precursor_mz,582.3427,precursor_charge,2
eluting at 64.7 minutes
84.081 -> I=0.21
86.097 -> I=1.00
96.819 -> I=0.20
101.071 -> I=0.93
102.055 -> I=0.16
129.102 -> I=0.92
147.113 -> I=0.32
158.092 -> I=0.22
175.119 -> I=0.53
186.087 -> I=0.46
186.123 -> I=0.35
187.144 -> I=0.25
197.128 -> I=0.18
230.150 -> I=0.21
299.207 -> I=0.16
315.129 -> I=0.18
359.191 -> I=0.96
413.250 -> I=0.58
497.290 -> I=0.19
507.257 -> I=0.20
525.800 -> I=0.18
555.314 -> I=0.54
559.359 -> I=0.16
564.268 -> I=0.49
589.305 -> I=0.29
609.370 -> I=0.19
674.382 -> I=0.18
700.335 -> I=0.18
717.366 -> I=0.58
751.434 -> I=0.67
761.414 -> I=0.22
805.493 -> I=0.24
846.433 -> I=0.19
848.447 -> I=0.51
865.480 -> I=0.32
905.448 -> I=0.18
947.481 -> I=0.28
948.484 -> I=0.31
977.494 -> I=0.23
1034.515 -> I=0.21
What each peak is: 147.11 (y1) | 359.19 (y3) | 555.31 (y5) | 751.43 (y7) | 865.48 (y8) | 497.29 (y9^2) | 525.80 (y10^2) | 299.21 (b3) | 413.25 (b4) | 609.37 (b6) | 805.49 (b8) | 129.10 (y1-18) | 848.45 (y8-17) | 186.12 (internal GK) | 197.13 (internal PV) | 84.08 (imm(K-17)) | 86.10 (imm(L/I))
Proposed sequence: IGKNPVPVPDK, 0.99
Formula: C53H90N14O15
Precursor mass error: -0.1 ppm
Cleavages seen: 7 of 10
Order taken from the database: P5-V6, P7-V8, P9-D10

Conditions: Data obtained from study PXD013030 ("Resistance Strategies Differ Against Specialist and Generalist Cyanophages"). Conditions of this sample: organism: Synechococcus; treatment: uninfected. The peptides result from digestion with trypsin. Acquired on Q Exactive with HCD.